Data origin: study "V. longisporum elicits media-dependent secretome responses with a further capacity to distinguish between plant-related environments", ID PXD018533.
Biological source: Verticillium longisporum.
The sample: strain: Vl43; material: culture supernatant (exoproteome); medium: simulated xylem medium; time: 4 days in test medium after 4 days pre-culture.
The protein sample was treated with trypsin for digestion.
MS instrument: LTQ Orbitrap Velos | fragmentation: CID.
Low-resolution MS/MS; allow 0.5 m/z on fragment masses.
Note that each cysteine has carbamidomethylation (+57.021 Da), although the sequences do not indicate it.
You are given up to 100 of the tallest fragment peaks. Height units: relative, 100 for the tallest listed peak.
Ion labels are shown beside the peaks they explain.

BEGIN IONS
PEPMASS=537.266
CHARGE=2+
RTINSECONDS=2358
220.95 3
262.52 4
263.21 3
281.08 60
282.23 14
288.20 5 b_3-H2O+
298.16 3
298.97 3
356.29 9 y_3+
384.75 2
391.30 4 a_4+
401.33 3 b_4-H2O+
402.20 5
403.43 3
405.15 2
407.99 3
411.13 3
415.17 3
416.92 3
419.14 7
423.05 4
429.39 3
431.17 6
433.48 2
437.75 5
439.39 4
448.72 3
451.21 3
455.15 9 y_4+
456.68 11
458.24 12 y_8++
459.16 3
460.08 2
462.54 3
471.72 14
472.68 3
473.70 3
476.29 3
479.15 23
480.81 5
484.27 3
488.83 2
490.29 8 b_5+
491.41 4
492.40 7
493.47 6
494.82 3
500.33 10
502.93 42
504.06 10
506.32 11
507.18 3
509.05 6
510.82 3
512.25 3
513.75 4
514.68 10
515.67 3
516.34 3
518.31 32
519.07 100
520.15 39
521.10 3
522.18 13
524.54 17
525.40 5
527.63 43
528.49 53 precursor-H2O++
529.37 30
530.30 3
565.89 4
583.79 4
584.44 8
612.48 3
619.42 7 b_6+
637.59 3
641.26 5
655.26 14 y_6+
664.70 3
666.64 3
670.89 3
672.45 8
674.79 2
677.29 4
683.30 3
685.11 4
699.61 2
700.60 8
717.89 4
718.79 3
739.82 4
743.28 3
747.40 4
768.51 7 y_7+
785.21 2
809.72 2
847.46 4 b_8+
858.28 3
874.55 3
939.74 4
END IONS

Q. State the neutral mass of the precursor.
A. The m/z less the proton mass (1.00728), all multiplied by 2, is 1072.517 Da.

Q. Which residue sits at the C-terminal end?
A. Histidine, written H.

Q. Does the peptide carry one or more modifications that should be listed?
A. No.

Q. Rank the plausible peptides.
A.
- GTFLAEVEAH | 0.99

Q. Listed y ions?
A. y3, y4, y6, y7 and y8.